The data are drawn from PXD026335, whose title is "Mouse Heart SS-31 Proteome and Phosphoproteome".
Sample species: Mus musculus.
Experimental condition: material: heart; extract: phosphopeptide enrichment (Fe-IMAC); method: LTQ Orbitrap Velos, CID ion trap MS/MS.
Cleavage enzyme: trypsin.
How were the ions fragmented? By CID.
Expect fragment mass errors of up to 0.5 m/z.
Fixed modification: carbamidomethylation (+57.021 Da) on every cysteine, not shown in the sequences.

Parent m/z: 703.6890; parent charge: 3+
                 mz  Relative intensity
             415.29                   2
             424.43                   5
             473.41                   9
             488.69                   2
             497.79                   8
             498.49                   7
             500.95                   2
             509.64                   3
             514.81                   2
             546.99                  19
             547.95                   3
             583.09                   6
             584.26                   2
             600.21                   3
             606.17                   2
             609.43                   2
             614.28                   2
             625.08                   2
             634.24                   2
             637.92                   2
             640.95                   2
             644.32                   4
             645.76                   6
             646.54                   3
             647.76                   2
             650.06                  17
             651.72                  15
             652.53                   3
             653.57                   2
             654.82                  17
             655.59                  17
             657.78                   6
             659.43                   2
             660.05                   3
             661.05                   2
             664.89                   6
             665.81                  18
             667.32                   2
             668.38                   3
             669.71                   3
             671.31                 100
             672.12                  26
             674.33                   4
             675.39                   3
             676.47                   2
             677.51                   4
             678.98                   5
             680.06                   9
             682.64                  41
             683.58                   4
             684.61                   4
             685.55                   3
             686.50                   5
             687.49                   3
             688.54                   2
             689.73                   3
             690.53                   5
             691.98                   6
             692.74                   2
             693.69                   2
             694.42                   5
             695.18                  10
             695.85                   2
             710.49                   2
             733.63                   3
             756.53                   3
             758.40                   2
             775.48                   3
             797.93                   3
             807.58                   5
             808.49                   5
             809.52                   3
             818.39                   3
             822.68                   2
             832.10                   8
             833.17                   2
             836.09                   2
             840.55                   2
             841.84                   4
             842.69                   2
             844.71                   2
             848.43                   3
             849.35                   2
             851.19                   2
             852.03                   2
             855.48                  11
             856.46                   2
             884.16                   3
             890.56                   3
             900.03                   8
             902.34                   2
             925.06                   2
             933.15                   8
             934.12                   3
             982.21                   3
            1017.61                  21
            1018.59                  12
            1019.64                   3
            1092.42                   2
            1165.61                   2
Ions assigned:
- 644.32: y6
- 807.58: y7 +Y
- 1017.61: y9 +PL
- 695.18: b6
- 808.49: b7 +L
- 473.41: b8++ +H
- 1092.42: b9 +M[Oxidation]
- 546.99: b9++
- 497.79: b9-H3PO4++
- 671.31: prec-H3PO4+++
- 809.52: b7 isotope
- 1018.59: y9 isotope
Plausible peptides:
1. RS[Phospho]SQGVLHM[Oxidation]PLYTSPIVK	0.65
2. RSS[Phospho]QGVLHM[Oxidation]PLYTSPIVK	0.25
Protein's organism: Mus musculus